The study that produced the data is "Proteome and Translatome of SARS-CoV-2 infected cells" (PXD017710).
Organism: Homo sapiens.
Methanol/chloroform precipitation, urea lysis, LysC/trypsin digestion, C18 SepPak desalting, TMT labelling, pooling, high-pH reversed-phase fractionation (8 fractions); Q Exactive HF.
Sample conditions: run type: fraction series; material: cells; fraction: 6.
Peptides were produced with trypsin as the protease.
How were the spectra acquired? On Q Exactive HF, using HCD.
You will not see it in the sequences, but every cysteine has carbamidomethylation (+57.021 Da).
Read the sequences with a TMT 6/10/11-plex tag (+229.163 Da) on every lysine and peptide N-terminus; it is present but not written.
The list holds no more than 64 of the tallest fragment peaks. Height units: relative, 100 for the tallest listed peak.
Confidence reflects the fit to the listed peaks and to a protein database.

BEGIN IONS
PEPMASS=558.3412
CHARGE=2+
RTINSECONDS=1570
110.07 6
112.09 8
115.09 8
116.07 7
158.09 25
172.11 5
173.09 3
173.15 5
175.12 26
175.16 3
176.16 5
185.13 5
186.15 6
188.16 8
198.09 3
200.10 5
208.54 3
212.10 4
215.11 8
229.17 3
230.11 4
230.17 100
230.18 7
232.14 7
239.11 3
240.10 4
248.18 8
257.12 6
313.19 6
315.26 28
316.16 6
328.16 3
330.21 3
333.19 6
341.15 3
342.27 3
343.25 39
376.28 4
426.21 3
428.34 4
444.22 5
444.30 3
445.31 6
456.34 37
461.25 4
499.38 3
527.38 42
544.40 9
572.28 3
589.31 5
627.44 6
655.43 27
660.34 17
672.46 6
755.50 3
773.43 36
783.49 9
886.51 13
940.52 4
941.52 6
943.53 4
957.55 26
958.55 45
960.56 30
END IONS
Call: ILAQQTGR [99%]
Modifications: only the fixed ones
Intensity explained: 67%
Bonds covered: 7 of 7
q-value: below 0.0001
Source protein: sn-1-specific diacylglycerol lipase ABHD11 (ABHD11, Q8NFV4)
Location: 79-86
Organism: Homo sapiens
Residues whose order the peaks leave open: none
Peak assignments:
| m/z | ion |
|---|---|
| 112.09 | imm R-NH3 |
| 158.09 | y1-NH3 |
| 172.11 | internal AQ-CO |
| 175.12 | y1 |
| 185.13 | internal LA |
| 200.10 | internal AQ |
| 212.10 | internal QT-H2O |
| 215.11 | y2-NH3 |
| 230.11 | internal QT |
| 230.17 | whole tag |
| 232.14 | y2 |
| 257.12 | internal QQ |
| 313.19 | internal LAQ |
| 315.26 | a1 |
| 316.16 | y3-NH3 |
| 328.16 | internal AQQ |
| 333.19 | y3 |
| 343.25 | b1 |
| 428.34 | a2 |
| 444.22 | y4-NH3 |
| 456.34 | b2 |
| 461.25 | y4 |
| 499.38 | a3 |
| 527.38 | b3 |
| 572.28 | y5-NH3 |
| 589.31 | y5 |
| 627.44 | a4 |
| 655.43 | b4 |
| 660.34 | y6 |
| 755.50 | a5 |
| 773.43 | y7 |
| 783.49 | b5 |